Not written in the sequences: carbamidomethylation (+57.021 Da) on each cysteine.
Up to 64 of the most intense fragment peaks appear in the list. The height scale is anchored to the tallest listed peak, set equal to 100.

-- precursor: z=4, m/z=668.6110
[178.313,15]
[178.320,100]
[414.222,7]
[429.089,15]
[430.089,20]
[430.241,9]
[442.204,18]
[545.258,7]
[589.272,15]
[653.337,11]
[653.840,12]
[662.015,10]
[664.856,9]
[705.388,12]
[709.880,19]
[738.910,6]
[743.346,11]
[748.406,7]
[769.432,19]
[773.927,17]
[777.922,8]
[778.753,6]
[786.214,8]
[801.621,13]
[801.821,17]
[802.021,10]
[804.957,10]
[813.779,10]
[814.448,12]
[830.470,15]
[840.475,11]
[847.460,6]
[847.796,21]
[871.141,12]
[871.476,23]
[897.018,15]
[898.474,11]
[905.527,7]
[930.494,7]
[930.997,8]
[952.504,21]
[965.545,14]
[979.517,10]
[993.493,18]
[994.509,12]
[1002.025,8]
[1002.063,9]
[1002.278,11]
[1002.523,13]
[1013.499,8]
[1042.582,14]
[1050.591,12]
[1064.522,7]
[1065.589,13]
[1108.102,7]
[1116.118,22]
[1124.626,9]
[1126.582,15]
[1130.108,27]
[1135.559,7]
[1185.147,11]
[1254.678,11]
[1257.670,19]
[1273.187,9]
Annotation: 430.24 y4, 1050.59 y20++, 414.22 z4, 769.43 z7, 898.47 z8, 1013.50 z9, 1126.58 z10, 1254.68 z11, 804.96 z15++, 840.48 z16++, 897.02 z17++, 965.55 z18++, 1042.58 z20++, 1116.12 z21++, 813.78 z23+++, 847.46 z24+++, 442.20 c4, 589.27 c5, 743.35 c7, 993.49 c9, 1064.52 c10, 1135.56 c11, 653.34 c13++, 709.88 c14++, 773.93 c15++, 830.47 c16++, 952.50 c18++, 1065.59 c20++, 1130.11 c21++, 1257.67 c24++, 653.84 c13++ iso1
Proposed sequence: DTAHFGPHLAALGLKLDELLEGPTR
Confidence: 99%
Mods: none; Calculated mass: 2670.4129 Da; Share of listed intensity explained: 49%; Bond coverage: 18 of 24; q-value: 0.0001; Residues the ladder does not order: A3-H4, G6-P7, L12-G13, G22-T24

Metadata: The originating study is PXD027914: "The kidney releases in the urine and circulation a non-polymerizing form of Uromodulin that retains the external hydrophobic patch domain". Recorded for this sample: organism: Homo sapiens; method: Orbitrap Fusion Lumos, trypsin digest, EThcD. Protein digestion was performed with trypsin. Fragmented using EThcD.